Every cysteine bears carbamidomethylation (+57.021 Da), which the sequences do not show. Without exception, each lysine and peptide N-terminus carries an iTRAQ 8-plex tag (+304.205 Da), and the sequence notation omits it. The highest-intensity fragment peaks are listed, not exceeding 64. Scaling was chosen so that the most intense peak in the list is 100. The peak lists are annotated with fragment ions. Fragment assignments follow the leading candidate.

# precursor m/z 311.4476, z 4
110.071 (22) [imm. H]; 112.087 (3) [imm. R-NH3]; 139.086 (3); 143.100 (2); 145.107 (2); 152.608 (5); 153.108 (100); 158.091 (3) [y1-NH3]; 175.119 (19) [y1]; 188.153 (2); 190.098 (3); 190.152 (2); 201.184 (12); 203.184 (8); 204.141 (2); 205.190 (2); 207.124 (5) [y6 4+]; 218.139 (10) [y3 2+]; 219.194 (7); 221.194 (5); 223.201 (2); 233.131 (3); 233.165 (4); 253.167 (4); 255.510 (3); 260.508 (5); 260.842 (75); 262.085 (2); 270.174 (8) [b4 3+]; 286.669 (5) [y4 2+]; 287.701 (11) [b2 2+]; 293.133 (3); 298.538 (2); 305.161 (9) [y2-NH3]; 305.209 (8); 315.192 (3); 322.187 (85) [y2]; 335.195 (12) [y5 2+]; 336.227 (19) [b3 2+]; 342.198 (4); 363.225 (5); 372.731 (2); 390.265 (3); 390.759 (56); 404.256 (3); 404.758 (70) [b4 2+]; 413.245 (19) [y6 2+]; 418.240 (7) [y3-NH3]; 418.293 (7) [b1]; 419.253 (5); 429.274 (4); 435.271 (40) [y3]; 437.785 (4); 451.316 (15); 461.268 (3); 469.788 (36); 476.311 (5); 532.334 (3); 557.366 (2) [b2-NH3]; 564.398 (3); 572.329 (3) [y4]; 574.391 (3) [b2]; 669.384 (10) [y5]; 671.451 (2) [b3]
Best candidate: IRPHIFR
P(correct): 99%
Mods: only the fixed ones | Calculated monoisotopic mass: 1241.7664 Da | Intensity explained: 47% | Bonds covered: 6 of 6 | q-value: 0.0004 | Neutral mass: 1241.761 Da

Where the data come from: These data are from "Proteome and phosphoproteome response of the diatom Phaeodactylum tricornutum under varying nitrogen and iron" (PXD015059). Sample source (organism): Phaeodactylum tricornutum. Conditions of this sample: material: cells. Digest: trypsin. Data acquired on LTQ Orbitrap Velos.